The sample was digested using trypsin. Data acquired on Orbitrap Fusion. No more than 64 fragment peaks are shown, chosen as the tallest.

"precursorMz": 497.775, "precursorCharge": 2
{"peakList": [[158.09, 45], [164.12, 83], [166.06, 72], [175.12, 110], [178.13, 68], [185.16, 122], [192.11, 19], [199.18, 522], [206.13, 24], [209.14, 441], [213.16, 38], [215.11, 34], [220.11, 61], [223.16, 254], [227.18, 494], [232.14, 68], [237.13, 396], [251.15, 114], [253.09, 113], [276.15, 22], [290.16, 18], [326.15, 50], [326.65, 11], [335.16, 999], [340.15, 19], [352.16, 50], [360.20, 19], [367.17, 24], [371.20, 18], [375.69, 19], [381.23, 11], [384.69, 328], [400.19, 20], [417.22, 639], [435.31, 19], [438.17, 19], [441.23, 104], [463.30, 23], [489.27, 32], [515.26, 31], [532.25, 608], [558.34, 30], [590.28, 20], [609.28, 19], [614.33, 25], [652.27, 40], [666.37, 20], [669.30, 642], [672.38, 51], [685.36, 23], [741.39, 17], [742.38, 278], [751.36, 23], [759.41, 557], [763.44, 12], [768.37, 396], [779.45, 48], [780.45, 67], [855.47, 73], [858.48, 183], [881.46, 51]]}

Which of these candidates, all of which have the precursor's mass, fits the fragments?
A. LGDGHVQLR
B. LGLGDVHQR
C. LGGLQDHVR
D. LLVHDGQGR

LLVHDGQGR, listed as D.

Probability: 99%
Peaks accounted for: [(175.12, "y1"), (232.14, "y2"), (360.20, "y3"), (417.22, "y4"), (532.25, "y5"), (669.30, "y6"), (335.16, "y6 2+"), (768.37, "y7"), (384.69, "y7 2+"), (881.46, "y8"), (441.23, "y8 2+"), (227.18, "b2"), (463.30, "b4"), (158.09, "y1-NH3"), (215.11, "y2-NH3"), (400.19, "y4-NH3"), (326.15, "y6-H2O 2+"), (326.65, "y6-NH3 2+"), (375.69, "y7-H2O 2+"), (199.18, "a2"), (435.31, "a4"), (489.27, "p-NH3 2+"), (185.16, "internal-LV-CO"), (209.14, "internal-VH-CO"), (213.16, "internal-LV"), (237.13, "internal-VH"), (253.09, "internal-HD"), (352.16, "internal-VHD"), (438.17, "internal-HDGQ")]
Further peaks fit a co-eluting peptide: HIGAVGPEGR/2 at m/z 496.77, with b2 251.15, y5 515.26, y6 614.33, y7 685.36, y8 742.38, y9 855.47